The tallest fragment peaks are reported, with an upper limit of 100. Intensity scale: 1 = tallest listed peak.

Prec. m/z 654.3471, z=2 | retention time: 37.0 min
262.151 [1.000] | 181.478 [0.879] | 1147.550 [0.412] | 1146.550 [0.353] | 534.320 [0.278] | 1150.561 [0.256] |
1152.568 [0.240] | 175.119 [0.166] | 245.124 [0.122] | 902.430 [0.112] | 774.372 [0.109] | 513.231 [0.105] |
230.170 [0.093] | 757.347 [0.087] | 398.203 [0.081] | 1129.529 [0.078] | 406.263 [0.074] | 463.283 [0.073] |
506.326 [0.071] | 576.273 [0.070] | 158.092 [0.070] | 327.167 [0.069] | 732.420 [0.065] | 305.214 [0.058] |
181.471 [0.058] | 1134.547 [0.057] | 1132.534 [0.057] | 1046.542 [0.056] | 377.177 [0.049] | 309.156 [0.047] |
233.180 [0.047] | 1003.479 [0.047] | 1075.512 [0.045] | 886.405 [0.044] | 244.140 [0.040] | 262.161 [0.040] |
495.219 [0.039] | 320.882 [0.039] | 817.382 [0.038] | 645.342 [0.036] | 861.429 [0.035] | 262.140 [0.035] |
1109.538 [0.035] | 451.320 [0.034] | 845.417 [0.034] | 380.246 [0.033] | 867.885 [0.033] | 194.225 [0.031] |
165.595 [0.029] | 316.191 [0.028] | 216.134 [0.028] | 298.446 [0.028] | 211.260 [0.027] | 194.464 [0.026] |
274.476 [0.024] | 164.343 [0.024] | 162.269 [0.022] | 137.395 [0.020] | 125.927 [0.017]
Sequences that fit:
#1 [TMTpro]-TGAPTQADSR, 99%
PTMs: a TMTpro tag on the N-terminus
Theoretical neutral mass: 1306.6802 Da
Error: -0.4 ppm
Intensity explained: 46%
Source protein: Transcription factor BTF3 (Btf3, Q64152)
Location: 4-13
Fragment assignments:
- 175.12: y1
- 262.15: y2
- 377.18: y3
- 576.27: y5
- 774.37: y7
- 845.42: y8
- 902.43: y9
- 406.26: b1
- 463.28: b2
- 534.32: b3
- 732.42: b5
- 1046.54: b8
- 158.09: y1-NH3
- 244.14: y2-H2O
- 245.12: y2-NH3
- 757.35: y7-NH3
- 506.33: a3
- 645.34: p-H2O^2
- 309.16: int PTQ-H2O
- 327.17: int PTQ
- 398.20: int APTQ
- 513.23: int PTQAD
- 305.21: whole tag

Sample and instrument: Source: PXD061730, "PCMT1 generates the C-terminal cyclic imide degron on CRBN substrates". The study covers Homo sapiens and Mus musculus. Urea lysis, reduction and alkylation, methanol-chloroform precipitation, Lys-C/trypsin digestion, TMTpro 16-plex labelling, high-pH reverse-phase fractionation into 20 pooled fractions, LC-MS/MS on an Orbitrap Eclipse. Sample details: run type: fraction series; material: hippocampus; tmt channels: wild type and Crbn knockout mice (4 each); fraction: 10. Cleavage enzyme: trypsin. Instrument and fragmentation method: Orbitrap Eclipse, HCD.